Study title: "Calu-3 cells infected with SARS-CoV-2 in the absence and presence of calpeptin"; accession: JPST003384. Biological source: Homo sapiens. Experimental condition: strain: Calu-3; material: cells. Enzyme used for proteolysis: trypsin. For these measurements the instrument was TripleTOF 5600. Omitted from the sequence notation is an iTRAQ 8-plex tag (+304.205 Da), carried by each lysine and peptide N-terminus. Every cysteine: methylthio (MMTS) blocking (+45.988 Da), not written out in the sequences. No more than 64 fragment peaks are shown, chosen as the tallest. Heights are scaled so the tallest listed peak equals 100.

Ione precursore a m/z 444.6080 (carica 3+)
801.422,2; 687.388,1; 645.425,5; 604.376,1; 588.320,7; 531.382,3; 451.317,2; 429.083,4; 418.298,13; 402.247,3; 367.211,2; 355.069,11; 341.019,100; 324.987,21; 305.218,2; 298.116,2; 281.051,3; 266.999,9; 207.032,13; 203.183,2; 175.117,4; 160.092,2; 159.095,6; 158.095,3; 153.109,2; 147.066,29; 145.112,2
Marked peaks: 175.117 [y1 +R]; 402.247 [y3 +QV]; 588.320 [y4 +W]; 687.388 [y5 +V]; 801.422 [y6 +N]; 418.298 [b1 +L]; 531.382 [b2 +L]; 645.425 [b3 +N]; 158.095 [y1-NH3]
Sequences that fit:
1) LLNVWQVR (confidence 99%)
PTMs: only the fixed ones | Formula: C55[13C]7H102N17[15N]O14 | Precursor error: -0.5 ppm | Cleavages seen: 6 of 7 | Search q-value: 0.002 | Protein match: WD repeat-containing protein 43 (WDR43, Q15061) | Organism: Homo sapiens | Neutral mass: 1330.802 Da | Order not fixed by the main ion series: Q6-V7